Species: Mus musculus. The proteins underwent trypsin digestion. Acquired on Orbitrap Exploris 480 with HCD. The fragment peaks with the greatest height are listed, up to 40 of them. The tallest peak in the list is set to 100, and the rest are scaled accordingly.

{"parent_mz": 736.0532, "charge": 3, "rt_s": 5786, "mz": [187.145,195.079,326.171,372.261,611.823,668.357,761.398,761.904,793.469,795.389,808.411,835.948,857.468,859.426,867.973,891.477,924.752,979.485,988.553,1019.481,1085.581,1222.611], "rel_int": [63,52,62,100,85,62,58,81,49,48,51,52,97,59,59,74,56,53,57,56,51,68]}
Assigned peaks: 857.468 = y8, 1085.581 = y10, 611.823 = y11++, 668.357 = y12++, 761.398 = y13++, 867.973 = y15++, 793.469 = y8-CH4SO, 326.171 = b3-H2O, 761.904 = y13++ 13C
Proposed peptide: ETLQNVWIHLDGPGVM[Oxidation]RPK
Posterior probability: 90%
Chemical formula: C98H156N28O28S
Theoretical neutral mass: 2205.1365 Da
Mass error: +0.6 ppm
Explained intensity: 43%
Cleavages seen: 6 of 18
Measured neutral mass: 2205.138 Da